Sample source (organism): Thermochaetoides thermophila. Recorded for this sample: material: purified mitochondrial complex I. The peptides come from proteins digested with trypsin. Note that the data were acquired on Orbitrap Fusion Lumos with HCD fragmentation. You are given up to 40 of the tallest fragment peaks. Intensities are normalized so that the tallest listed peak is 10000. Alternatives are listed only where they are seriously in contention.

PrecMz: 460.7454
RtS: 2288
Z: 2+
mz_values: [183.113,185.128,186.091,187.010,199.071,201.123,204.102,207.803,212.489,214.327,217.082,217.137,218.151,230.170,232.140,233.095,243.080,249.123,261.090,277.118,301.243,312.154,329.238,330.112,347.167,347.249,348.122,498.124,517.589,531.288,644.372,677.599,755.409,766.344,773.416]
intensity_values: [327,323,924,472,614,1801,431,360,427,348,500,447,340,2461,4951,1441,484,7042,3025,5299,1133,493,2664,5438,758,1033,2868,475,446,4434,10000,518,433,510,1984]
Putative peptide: FELALDGR 0.99
Modified residues: none
Monoisotopic mass: 919.4763 Da
Mass error: -0.1 ppm
Explained intensity: 54%
Bond coverage: 5 of 7
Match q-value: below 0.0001
Observed mass: 919.476 Da
Peak identities: internal LA 185.128; y2 232.140; a2 249.123; b2 277.118; y3 347.167; y5 531.288; y6 644.372; y7-H2O 755.409; y7 773.416